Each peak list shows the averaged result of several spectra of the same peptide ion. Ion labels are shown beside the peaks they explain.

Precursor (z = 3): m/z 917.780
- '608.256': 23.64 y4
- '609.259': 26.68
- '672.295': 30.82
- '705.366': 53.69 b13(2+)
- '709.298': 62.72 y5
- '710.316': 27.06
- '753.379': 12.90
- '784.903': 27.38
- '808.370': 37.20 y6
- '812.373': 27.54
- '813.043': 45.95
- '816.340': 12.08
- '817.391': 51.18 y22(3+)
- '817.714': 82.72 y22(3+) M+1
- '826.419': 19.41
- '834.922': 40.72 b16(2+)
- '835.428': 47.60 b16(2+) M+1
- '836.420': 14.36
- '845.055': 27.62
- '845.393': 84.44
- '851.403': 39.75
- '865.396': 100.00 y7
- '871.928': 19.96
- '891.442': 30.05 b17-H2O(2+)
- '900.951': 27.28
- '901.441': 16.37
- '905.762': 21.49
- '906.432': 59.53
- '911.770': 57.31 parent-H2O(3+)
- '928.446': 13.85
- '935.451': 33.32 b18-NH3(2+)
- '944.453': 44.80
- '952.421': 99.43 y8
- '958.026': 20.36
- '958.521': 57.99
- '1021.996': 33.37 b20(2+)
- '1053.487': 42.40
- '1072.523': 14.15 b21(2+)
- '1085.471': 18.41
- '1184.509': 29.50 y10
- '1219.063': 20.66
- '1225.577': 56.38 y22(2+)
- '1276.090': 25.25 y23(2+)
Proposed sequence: LSTPTFGDLNHLISATMSGVTC(cam)C(cam)LR
Match confidence: 90%
PTMs: carbamidomethylation on C22 and carbamidomethylation on C23
Formula: C116H191N33O38S3
Theoretical neutral mass: 2750.3190 Da
Bond coverage: 10 of 24
Order not fixed by the main ion series: L1-S2, P4-I13, S14-A15, C22-R25

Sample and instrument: organism=Zea mays. The spectra were recorded with CID fragmentation.